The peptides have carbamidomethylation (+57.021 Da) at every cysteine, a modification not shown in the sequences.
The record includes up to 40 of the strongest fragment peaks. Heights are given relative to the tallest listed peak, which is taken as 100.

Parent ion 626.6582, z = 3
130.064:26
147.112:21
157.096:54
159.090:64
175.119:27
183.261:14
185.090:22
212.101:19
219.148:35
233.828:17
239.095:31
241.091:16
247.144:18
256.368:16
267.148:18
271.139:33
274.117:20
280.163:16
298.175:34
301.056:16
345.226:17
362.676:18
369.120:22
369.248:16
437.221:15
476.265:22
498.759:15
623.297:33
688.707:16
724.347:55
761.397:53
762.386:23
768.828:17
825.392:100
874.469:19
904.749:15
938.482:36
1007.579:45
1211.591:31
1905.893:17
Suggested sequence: GVNPSLVSWLTTM[Oxidation]MGLR
Match probability: 95%
Modified residues: oxidation on M13; Theoretical neutral mass: 1876.9539 Da; Precursor error: -0.6 ppm; Intensity explained: 62%; Source protein: Large proline-rich protein BAG6 (BAG6, P46379); Residues whose order the peaks leave open: G1-V2, P4-V7, S8-W9, G15-L16
Peak labels: 157.096 [b(2)]; 159.090 [W immonium]; 175.119 [y(1)]; 185.090 [internal PS]; 212.101 [internal NP]; 271.139 [b(3)]; 274.117 [internal SW]; 280.163 [internal PSL-H2O]; 298.175 [internal PSL]; 345.226 [y(3)]; 362.676 [y(6)++]; 437.221 [b(5)-H2O]; 476.265 [y(4)]; 623.297 [y(5)]; 724.347 [y(6)]; 761.397 [y(7)-CH4SO]; 825.392 [y(7)]; 874.469 [y(8)-CH4SO]; 938.482 [y(8)]; 1211.591 [y(10)]

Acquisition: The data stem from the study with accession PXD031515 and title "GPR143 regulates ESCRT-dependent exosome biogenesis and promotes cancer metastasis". Taxon: Homo sapiens. Acquired on Q Exactive.